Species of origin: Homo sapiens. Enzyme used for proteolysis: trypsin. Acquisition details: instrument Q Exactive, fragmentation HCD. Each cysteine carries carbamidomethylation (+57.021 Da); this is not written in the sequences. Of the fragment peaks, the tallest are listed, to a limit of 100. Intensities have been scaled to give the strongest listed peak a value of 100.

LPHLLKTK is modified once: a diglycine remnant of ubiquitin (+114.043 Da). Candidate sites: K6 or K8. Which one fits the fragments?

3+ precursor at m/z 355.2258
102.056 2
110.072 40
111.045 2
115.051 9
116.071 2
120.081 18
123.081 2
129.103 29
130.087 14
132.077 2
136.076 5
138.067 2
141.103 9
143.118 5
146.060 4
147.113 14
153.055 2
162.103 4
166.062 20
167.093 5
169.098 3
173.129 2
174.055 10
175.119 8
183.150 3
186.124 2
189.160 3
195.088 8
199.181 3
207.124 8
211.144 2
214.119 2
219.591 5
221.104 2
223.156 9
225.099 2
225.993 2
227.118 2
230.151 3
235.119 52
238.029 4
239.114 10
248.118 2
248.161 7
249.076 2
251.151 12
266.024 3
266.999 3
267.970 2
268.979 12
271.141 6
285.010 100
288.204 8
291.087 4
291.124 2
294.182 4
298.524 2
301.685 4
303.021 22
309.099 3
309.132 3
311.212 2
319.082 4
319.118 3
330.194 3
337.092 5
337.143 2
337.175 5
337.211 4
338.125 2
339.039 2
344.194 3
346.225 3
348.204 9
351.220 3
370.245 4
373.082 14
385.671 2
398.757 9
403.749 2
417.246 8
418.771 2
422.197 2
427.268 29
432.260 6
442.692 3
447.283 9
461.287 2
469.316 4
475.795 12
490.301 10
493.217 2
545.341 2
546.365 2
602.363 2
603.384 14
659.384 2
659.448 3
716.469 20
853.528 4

Modification at K6 explains y1 at 147.113 and y2 at 248.161; modification at K8 does not. The peptide is LPHLLK(+114.04)TK, with the modification on K6.

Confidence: confident
Annotation: 110.072 -> H immonium; 116.071 -> y2-NH3++; 129.103 -> y1-H2O; 130.087 -> y1-NH3; 147.113 -> y1; 183.150 -> a2; 211.144 -> b2; 230.151 -> y2-H2O; 248.161 -> y2; 330.194 -> b3-H2O; 348.204 -> b3; 427.268 -> y6++; 461.287 -> b4; 469.316 -> int LLK(+114.04); 475.795 -> y7++; 490.301 -> y3; 603.384 -> y4; 716.469 -> y5; 853.528 -> y6